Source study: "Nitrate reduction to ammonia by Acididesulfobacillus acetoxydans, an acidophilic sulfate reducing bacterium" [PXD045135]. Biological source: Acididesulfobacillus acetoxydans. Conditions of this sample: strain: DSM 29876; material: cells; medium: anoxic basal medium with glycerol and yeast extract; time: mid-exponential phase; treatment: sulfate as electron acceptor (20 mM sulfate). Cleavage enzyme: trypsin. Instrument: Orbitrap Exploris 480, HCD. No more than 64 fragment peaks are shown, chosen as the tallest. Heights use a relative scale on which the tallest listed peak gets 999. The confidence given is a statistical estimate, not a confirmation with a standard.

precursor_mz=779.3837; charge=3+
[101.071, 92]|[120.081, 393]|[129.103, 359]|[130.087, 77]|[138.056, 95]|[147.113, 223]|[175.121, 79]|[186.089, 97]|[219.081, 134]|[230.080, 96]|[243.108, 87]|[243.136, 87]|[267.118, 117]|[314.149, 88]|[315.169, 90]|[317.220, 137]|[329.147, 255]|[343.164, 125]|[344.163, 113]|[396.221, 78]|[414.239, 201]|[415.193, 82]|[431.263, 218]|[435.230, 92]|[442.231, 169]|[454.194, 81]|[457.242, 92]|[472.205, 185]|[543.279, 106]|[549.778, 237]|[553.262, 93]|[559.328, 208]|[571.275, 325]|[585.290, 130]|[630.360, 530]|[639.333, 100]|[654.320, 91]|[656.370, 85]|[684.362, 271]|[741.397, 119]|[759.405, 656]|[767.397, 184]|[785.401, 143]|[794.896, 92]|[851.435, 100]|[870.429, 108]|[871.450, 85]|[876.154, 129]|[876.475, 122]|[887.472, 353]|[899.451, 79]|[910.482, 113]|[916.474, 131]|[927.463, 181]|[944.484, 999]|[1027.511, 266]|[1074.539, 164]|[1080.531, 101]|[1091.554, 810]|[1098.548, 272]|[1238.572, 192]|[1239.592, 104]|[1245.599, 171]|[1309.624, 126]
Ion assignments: immonium Q (101.07); immonium F (120.08); a(2) (129.10); y(1)-17 (130.09); y(1) (147.11); internal GQ (186.09); internal AM(ox) (219.08); internal GGD (230.08); internal QN (243.11); internal LE (243.14); internal AQN (314.15); y(3) (317.22); b(4) (329.15); internal GGDL (343.16); y(4)-17 (414.24); y(4) (431.26); y(8)-18^2 (435.23); b(5) (442.23); a(6) (543.28); b(6)-18 (553.26); y(5) (559.33); b(6) (571.28); y(6) (630.36); b(7) (684.36); y(7)-18 (741.40); y(7) (759.41); b(8)-18 (767.40); b(8) (785.40); y(8)-17 (870.43); b(10) (899.45); y(9)-17 (927.46); y(9) (944.48); b(11) (1027.51); b(12)-18 (1080.53); y(10) (1091.55); b(12) (1098.55); y(12) (1309.62)
Best match: VGGDLELTGGQAM(ox)FGQEAQNGIK (high)
Intensity explained: 71% | Bond coverage: 16 of 22 | Source protein: Extracellular ligand-binding receptor (DEACI_0435, A0A8S0XAH4) | Precursor neutral mass: 2335.129 Da